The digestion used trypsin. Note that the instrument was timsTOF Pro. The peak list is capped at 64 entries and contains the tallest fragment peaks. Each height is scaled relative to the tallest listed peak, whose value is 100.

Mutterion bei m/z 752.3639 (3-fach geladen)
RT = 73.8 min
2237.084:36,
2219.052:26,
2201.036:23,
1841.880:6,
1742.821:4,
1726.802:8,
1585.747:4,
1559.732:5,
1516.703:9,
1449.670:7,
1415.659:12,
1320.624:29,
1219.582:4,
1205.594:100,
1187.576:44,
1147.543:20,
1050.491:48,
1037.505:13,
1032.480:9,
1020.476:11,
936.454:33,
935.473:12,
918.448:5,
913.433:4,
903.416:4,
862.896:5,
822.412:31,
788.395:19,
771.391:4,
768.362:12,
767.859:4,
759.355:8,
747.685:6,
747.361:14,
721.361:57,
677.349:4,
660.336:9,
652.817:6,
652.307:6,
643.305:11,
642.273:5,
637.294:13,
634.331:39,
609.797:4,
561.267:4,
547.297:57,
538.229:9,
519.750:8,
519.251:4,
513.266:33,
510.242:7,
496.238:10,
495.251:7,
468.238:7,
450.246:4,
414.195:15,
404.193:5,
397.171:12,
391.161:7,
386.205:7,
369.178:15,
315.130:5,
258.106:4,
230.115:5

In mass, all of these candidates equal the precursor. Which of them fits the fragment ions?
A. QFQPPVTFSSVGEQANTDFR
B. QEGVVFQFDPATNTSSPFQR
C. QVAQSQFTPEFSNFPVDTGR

Answer: B, QEGVVFQFDPATNTSSPFQR.

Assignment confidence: 0.99
Marked peaks: a2+ = 230.115, b2+ = 258.106, b3+ = 315.130, a4+ = 386.205, internal-QFD = 391.161, b4-NH3+ = 397.171, b4+ = 414.195, y3+ = 450.246, b5-H2O+ = 495.251, b5-NH3+ = 496.238, b5+ = 513.266, y9++ = 519.251, internal-FQFD = 538.229, y4+ = 547.297, y5+ = 634.331, b6-NH3+ = 643.305, y12-NH3++ = 652.307, b6+ = 660.336, y6+ = 721.361, b7+ = 788.395, y7+ = 822.412, y15-H2O++ = 862.896, b8+ = 935.473, y8+ = 936.454, y9-NH3+ = 1020.476, b9-H2O+ = 1032.480, y9+ = 1037.505, b9+ = 1050.491, b10+ = 1147.543, y11-H2O+ = 1187.576, y11+ = 1205.594, y12+ = 1320.624, b13-H2O+ = 1415.659, y13-H2O+ = 1449.670, b14-H2O+ = 1516.703, y15+ = 1742.821, y16+ = 1841.880